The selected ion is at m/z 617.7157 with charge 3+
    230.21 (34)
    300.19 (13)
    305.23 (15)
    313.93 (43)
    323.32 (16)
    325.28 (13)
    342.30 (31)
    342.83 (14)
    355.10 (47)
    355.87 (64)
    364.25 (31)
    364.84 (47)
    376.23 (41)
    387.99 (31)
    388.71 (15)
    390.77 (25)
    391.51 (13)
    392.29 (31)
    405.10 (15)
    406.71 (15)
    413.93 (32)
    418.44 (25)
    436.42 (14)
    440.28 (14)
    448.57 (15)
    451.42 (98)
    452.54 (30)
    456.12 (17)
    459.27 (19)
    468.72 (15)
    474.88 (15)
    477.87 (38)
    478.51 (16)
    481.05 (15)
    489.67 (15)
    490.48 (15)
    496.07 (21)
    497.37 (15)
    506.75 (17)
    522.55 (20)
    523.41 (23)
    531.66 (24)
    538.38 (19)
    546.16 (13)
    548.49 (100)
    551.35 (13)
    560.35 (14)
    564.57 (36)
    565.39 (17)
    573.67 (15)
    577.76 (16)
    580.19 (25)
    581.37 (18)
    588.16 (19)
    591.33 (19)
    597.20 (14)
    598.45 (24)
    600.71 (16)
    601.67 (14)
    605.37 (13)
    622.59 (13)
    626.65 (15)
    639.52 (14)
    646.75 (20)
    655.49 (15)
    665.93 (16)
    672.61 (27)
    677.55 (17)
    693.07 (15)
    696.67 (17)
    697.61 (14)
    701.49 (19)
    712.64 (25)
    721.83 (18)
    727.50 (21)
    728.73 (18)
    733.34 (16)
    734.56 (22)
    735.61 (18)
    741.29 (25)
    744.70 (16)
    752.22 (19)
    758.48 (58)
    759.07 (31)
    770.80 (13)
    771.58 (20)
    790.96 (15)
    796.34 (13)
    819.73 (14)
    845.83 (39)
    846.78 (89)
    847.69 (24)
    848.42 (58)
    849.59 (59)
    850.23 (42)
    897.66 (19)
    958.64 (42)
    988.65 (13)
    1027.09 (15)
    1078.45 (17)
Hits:
1) (+304.21)-ALHTVQYGLLK(+304.21) (0.99)
Formula: C74[13C]14H145N17[15N]4O21
Intensity explained: 20%
Cleavages seen: 9 of 10
Precursor neutral mass: 1850.125 Da
Fragment annotation: b3^2 (313.93), b4^2 (364.25), b1 (376.23), b5^2 (413.93), y1 (451.42), y1 13C (452.54), b6^2 (477.87), y2 (564.57), y2 13C (565.39), b8^2 (588.16), a3 (598.45), y3 (677.55), b4 (727.50), y4 (734.56), y5 (897.66)

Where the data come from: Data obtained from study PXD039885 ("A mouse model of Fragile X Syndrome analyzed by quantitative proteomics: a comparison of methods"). Derived from Mus musculus. Experimental condition: material: cerebellum; tmt mix: wild type and Fmr1 knockout. Peptides were produced with trypsin as the protease. For these measurements the instrument was Orbitrap Eclipse and fragmentation was done by HCD. Fragment m/z values are accurate only to about 0.5.